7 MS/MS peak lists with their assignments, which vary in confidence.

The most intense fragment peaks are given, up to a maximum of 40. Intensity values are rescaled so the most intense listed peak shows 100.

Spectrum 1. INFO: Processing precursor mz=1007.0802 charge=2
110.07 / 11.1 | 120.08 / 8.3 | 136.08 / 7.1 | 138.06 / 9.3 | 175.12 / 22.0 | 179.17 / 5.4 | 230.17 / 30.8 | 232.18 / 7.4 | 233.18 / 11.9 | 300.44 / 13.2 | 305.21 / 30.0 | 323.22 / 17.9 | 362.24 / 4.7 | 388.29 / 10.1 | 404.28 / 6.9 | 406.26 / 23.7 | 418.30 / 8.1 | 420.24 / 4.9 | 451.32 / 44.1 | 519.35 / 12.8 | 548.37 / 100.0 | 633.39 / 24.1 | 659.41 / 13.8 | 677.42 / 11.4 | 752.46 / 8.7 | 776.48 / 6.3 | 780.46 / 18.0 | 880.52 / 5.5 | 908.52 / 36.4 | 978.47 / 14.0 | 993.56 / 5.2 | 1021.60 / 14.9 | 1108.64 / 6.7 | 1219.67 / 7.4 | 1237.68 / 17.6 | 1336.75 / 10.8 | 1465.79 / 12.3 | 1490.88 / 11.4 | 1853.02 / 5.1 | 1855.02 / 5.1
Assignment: [TMTpro]-TLNFQISEVEPK[TMTpro] (0.99)
Bonds covered: 11 of 11
Fragment ions: 548.37 is y2, 451.32 is y1, 908.52 is b5, 305.21 is intact tag, 633.39 is b3, 406.26 is b1, 780.46 is b4, 1237.68 is b8, 1021.60 is b6, 659.41 is y3-18, 519.35 is b2, 1465.79 is b10, 677.42 is y3, 1336.75 is b9, 752.46 is a4, 120.08 is F immonium, 1219.67 is b8-18, 1108.64 is b7, 776.48 is y4, 880.52 is a5

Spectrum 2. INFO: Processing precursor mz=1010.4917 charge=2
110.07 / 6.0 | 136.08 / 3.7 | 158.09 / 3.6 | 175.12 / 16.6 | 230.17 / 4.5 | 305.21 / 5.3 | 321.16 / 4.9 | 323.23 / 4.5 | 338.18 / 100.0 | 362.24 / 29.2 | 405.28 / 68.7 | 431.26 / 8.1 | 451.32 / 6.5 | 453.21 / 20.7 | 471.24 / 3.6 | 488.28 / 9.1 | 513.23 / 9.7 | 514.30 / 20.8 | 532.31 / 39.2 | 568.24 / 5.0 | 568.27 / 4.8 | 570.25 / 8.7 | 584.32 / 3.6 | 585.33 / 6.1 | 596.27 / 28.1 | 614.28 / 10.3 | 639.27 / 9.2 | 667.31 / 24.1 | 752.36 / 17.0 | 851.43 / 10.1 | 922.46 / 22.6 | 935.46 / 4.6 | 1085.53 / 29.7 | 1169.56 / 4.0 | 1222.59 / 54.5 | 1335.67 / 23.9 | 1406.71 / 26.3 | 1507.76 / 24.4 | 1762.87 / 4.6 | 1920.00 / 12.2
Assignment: [+304.2071]-GC[+47.9847]TALHYAVLADDYR (0.40) / none of these (0.60)
Fragment ions: 338.18 is y2, 1222.59 is y10, 1085.53 is y9, 362.24 is b1, 596.27 is b3-18, 1406.71 is y12, 1507.76 is y13, 667.31 is b4-18, 1335.67 is y11, 922.46 is y8, 453.21 is y3, 752.36 is y6, 175.12 is y1, 614.28 is b3, 851.43 is y7, 513.23 is b2, 639.27 is y5, 110.07 is H immonium, 305.21 is intact tag, 568.24 is y4, 321.16 is y2-17, 935.46 is b6, 1169.56 is b8, 136.08 is Y immonium, 471.24 is internal HYAV, 158.09 is y1-17

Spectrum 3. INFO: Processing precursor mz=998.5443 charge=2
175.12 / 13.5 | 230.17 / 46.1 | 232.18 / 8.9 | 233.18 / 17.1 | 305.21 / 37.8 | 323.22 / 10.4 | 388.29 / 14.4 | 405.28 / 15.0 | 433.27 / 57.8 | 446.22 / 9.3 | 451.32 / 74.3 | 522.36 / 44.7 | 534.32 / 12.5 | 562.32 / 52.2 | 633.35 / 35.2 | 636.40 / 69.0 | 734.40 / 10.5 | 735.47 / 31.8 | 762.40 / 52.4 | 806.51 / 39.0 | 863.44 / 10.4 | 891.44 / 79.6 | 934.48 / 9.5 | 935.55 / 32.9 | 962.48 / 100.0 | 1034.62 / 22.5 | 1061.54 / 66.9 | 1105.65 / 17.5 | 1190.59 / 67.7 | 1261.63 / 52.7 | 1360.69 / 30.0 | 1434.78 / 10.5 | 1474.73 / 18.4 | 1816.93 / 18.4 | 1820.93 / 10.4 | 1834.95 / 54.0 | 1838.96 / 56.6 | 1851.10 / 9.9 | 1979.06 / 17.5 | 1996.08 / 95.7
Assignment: [TMTpro]-QEAEEAVEAVNAK[TMTpro] (0.99)
Bonds covered: 12 of 12; Source protein: Myosin-7 (MYH7, P12883)
Fragment ions: 962.48 is b6, 1996.08 is prec, 891.44 is b5, 451.32 is y1, 636.40 is y3, 1190.59 is b8, 1061.54 is b7, 433.27 is b1, 1261.63 is b9, 762.40 is b4, 562.32 is b2, 522.36 is y2, 806.51 is y5, 305.21 is intact tag, 633.35 is b3, 935.55 is y6, 735.47 is y4, 1360.69 is b10, 1034.62 is y7, 1474.73 is b11, 1105.65 is y8, 405.28 is a1, 534.32 is a2, 1434.78 is y11, 734.40 is a4, 863.44 is a5, 934.48 is a6

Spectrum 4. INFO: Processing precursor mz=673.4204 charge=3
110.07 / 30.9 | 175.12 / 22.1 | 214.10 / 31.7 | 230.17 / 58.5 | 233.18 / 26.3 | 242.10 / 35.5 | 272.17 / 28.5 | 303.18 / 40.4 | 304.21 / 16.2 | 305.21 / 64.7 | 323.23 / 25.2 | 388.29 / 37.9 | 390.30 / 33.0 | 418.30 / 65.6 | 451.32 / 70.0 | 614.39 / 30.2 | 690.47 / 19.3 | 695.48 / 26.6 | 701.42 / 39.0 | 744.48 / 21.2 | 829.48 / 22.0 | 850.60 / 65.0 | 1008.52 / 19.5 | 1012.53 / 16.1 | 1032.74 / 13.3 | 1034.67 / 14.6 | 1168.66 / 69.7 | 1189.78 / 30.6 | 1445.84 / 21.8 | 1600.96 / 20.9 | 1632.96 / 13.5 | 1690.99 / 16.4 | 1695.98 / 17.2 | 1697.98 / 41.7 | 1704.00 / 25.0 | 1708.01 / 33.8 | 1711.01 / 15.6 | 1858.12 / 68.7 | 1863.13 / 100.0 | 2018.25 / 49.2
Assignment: [TMTpro]-IK[TMTpro]PLEQSYK[TMTpro] (0.99)
Bonds covered: 6 of 8; Source protein: Sarcalumenin (SRL, Q86TD4)
Fragment ions: 451.32 is y1, 1168.66 is y7, 418.30 is b1, 850.60 is b2, 305.21 is intact tag, 2018.25 is prec, 701.42 is y3, 390.30 is a1, 1189.78 is b5, 614.39 is y2, 829.48 is y4, 1600.96 is y8

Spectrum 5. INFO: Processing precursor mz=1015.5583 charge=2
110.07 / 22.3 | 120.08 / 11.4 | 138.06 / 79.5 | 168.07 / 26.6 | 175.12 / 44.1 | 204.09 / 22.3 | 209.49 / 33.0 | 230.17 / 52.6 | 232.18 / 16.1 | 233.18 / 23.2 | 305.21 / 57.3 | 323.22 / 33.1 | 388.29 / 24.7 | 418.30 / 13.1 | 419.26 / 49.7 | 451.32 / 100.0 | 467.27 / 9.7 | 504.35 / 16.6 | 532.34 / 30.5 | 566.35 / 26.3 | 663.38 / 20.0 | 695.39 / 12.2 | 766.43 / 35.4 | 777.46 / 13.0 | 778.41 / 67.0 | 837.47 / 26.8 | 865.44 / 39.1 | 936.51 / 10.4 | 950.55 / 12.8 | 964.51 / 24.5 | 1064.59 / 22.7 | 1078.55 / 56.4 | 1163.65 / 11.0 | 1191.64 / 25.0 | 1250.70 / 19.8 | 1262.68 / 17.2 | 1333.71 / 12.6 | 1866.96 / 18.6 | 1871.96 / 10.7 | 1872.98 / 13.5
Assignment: [TMTpro]-NIMDSVNLAAEDK[TMTpro] via the M+2 peak (0.99)
Bonds covered: 12 of 12; Source protein: Mitofusin-1 (MFN1, Q8IWA4)
Fragment ions: 451.32 is y1, 778.41 is b4, 305.21 is intact tag, 1078.55 is b7, 419.26 is b1, 865.44 is b5, 766.43 is y4, 532.34 is b2, 837.47 is y5, 566.35 is y2, 1191.64 is b8, 964.51 is b6, 1064.59 is y7, 663.38 is b3, 1250.70 is y9, 1262.68 is b9, 504.35 is a2, 950.55 is y6, 1333.71 is b10, 695.39 is y3, 1163.65 is a8, 936.51 is a6

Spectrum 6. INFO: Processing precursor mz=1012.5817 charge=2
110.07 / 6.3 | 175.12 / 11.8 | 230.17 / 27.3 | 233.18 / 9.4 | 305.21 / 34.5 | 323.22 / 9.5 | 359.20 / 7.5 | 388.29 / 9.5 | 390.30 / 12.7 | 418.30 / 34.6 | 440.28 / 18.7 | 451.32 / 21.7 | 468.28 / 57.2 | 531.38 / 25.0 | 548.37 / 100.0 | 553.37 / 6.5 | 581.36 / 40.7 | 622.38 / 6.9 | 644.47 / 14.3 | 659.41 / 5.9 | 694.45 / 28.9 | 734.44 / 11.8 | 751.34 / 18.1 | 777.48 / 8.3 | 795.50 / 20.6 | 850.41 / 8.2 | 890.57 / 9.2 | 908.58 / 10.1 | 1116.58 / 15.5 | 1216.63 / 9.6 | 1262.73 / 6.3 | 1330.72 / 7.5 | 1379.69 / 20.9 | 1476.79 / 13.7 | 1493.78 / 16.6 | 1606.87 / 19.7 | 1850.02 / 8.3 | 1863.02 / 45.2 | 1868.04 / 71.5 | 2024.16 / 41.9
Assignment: [TMTpro]-YILTIEN[Ammonia-loss]GVGEPK[TMTpro] (0.70) / none of these (0.30)
Fragment ions: 548.37 is y2, 468.28 is b1, 2024.16 is prec, 581.36 is b2, 305.21 is intact tag, 694.45 is b3, 451.32 is y1, 795.50 is b4, 440.28 is a1, 1116.58 is y8, 1476.79 is b11, 734.44 is y4, 908.58 is b5, 890.57 is b5-18, 777.48 is b4-18, 1330.72 is y10, 553.37 is a2, 659.41 is y3-18

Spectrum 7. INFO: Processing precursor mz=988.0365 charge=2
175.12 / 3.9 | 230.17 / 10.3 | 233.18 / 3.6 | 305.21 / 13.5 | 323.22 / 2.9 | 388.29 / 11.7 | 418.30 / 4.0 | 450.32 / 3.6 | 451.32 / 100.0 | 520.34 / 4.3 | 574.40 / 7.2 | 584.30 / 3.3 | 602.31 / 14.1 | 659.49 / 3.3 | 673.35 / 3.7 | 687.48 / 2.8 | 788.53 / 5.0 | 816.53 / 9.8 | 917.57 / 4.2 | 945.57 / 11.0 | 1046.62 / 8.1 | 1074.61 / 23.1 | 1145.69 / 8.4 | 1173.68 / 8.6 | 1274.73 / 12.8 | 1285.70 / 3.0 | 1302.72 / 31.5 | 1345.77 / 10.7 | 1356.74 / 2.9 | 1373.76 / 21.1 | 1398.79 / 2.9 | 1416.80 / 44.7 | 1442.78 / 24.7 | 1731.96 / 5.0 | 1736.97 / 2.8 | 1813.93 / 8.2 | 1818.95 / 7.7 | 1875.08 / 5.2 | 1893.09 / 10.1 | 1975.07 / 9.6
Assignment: [+304.2071]-LRLEEEVEAC[+47.9847]K[+304.2071] (0.40) / none of these (0.60)
Fragment ions: 451.32 is y1, 1302.72 is b8, 1074.61 is b6, 1373.76 is b9, 602.31 is y2, 305.21 is intact tag, 1274.73 is a8, 945.57 is b5, 1345.77 is a9, 816.53 is b4, 1975.07 is prec, 1173.68 is b7, 1145.69 is a7, 1046.62 is a6, 574.40 is b2, 788.53 is a4, 917.57 is a5, 418.30 is b1, 673.35 is y3, 584.30 is y2-18, 659.49 is a3, 1285.70 is b8-17, 1356.74 is b9-17, 687.48 is b3

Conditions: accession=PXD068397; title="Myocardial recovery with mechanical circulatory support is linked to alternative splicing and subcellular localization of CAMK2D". Sample: Homo sapiens. enzyme=trypsin. Instrument for these spectra: Q Exactive HF-X. Processing: isotope clusters collapsed and converted to charge 1; other peaks left as measured.